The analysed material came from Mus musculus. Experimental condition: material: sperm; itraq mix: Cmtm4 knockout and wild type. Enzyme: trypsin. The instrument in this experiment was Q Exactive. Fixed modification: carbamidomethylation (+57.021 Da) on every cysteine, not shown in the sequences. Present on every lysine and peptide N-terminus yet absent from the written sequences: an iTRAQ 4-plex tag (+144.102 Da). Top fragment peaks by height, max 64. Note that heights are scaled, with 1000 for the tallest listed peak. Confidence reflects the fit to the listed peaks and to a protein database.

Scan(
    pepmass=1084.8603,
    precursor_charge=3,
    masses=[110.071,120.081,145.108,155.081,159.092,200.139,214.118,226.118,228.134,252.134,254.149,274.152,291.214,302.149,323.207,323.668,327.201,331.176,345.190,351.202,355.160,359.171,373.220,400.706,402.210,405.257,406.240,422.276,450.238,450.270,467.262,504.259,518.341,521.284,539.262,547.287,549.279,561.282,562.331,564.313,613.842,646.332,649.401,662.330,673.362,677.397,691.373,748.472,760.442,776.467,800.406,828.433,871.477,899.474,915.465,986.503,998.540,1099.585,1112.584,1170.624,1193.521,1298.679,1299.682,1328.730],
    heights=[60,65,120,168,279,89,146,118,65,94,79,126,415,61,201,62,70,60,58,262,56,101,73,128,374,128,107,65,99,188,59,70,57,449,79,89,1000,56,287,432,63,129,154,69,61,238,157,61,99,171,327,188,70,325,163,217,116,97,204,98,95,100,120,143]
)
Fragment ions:
- y1, 291.214
- y2, 405.257
- y3, 518.341
- y5, 760.442
- y10, 1328.730
- b2, 373.220
- b3, 504.259
- b4, 561.282
- b5, 662.330
- b10, 1193.521
- immonium W, 159.092
- tag ion, 145.108
Candidate: VEMGTSSQNDVDMSWIPQETLNQINK - highly likely, 90%
Mods: only the fixed ones; Elemental formula: C132[13C]6H222N36[15N]2O48S2; Mass error: -2.8 ppm; Bonds covered: 10 of 25; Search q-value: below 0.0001; Precursor neutral mass: 3251.559 Da